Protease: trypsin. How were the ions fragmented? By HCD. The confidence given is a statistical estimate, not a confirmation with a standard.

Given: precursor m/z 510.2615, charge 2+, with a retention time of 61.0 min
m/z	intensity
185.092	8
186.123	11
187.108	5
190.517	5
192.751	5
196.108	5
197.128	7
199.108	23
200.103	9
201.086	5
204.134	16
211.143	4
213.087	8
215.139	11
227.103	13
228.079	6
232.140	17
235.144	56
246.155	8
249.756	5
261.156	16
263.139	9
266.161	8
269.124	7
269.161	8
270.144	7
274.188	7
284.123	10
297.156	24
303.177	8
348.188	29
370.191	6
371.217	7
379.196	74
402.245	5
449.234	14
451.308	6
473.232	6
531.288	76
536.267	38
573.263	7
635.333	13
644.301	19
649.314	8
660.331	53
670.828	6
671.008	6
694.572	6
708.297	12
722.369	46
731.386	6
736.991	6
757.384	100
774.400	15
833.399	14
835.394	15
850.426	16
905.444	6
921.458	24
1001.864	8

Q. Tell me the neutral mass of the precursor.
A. 1018.508 Da, found by subtracting 1.00728 from the m/z and multiplying the difference by 2.

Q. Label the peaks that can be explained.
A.
ion	m/z
y2	232.140
y5	531.288
y6	660.331
y7	757.384
y7^2	379.196
b2	263.139
y7-H2O^2	370.191
a2	235.144
int(VP)	197.128
int(PE-CO)	199.108
int(PE)	227.103
int(PEG)	284.123

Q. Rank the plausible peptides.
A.
1. YVPEGIEGR (almost certain, 98%)

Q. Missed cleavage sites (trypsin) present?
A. There are none.

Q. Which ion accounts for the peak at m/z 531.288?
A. The peak at m/z 531.288 is assigned to y5, which represents the last 5 residues (GIEGR), charge 1+.

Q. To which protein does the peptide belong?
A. Inosine-5'-monophosphate dehydrogenase (guaB, Q8KCW4), residues 418 to 426.